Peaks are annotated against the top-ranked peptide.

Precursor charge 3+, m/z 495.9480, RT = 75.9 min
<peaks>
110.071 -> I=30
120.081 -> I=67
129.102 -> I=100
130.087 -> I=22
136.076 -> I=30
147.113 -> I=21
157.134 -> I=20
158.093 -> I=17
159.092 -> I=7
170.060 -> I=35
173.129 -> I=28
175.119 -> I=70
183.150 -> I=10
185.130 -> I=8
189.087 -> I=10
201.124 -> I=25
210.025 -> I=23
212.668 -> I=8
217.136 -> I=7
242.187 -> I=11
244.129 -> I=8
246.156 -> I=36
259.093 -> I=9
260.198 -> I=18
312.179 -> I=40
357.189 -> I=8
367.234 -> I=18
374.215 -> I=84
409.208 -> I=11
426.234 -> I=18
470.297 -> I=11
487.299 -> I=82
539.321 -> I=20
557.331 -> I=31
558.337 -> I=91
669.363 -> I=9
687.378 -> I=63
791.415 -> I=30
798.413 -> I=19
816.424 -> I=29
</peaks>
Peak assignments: {"157.134": "AI-CO internal", "158.093": "y_1-NH3", "173.129": "LS-CO internal", "175.119": "y_1", "185.130": "AI internal", "201.124": "LS internal", "242.187": "KL internal", "244.129": "b_2", "246.156": "y_2", "259.093": "EE internal", "357.189": "y_3-NH3", "374.215": "y_3", "470.297": "b_4", "487.299": "y_4", "539.321": "b_5-H2O", "557.331": "b_5", "558.337": "y_5", "669.363": "y_6-H2O", "687.378": "y_6", "798.413": "y_7-H2O", "816.424": "y_7"}
Best match: DKLLSIEEAIQAR 0.98
Modifications: none
Chemical formula: C64H112N18O22
Theoretical neutral mass: 1484.8199 Da
Residues whose order the peaks leave open: D1-K2

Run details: Organism of origin: Toxoplasma gondii RH. The sample: strain: RH; material: tachyzoites (purified from human foreskin fibroblasts); treatment: biotin 160 µM; time: 18 h; medium: D10 medium on human foreskin fibroblasts; extract: streptavidin pull-down of biotinylated proteins, on-bead trypsin digest. The digestion used trypsin. Source instrument: Q Exactive.